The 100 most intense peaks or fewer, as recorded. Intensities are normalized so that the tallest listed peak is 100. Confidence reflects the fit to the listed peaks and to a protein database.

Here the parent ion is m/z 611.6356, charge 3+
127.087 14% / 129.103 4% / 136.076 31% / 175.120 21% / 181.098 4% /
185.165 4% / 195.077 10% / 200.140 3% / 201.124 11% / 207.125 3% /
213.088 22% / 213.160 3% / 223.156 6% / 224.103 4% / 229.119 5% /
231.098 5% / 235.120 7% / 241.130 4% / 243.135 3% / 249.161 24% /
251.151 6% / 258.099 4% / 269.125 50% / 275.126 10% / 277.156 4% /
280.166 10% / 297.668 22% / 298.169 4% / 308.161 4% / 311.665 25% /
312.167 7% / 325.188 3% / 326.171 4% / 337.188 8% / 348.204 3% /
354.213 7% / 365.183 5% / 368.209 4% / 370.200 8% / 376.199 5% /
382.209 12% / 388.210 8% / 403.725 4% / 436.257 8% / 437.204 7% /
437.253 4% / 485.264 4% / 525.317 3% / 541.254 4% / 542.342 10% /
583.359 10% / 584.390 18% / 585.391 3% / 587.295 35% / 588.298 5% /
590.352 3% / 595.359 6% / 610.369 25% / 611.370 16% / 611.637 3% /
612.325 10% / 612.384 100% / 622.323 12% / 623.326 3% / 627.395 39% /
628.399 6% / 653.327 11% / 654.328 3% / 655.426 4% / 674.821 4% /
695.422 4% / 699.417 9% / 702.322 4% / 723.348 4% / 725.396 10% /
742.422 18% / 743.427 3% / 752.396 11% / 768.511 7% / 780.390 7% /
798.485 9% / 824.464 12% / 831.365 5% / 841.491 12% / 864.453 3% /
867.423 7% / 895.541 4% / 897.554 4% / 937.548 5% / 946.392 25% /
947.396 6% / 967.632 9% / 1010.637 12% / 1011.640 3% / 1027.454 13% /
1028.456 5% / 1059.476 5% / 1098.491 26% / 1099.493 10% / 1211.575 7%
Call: HHLPHIAC(+57.02)DVSEYVR [0.99]
Mods: carbamidomethylation on C8; Monoisotopic mass: 1831.8788 Da; Precursor mass error: +3.4 ppm; Backbone bonds with an ion: 11 of 14; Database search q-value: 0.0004; Measured neutral mass: 1831.885 Da; Order not fixed by the main ion series: S11-E12, Y13-V14
Peak identities:
- imm(Y), 136.076
- y1, 175.120
- b4^2, 243.135
- b2, 275.126
- b5^2, 311.665
- b5^2+i, 312.167
- int. HLP, 348.204
- b6^2, 368.209
- b3-H2O, 370.200
- b3, 388.210
- b7^2, 403.725
- y3, 437.253
- b4, 485.264
- b9^2, 541.254
- prec^3, 611.637
- b5, 622.323
- b5+i, 623.326
- y5, 653.327
- y5+i, 654.328
- y11^2, 674.821
- y12^2, 723.348
- y6, 752.396
- y7, 867.423
- y8, 1027.454
- y8+i, 1028.456
- y9, 1098.491
- y9+i, 1099.493
- y10, 1211.575

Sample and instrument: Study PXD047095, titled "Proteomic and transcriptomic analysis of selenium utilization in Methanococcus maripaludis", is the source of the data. The specimen is from Methanococcus maripaludis. The sample: strain: JJ (DSM 2067); genome: CP026606; material: cells; medium: McSe medium. Proteolysis was carried out with trypsin. Measured on Q Exactive (HCD).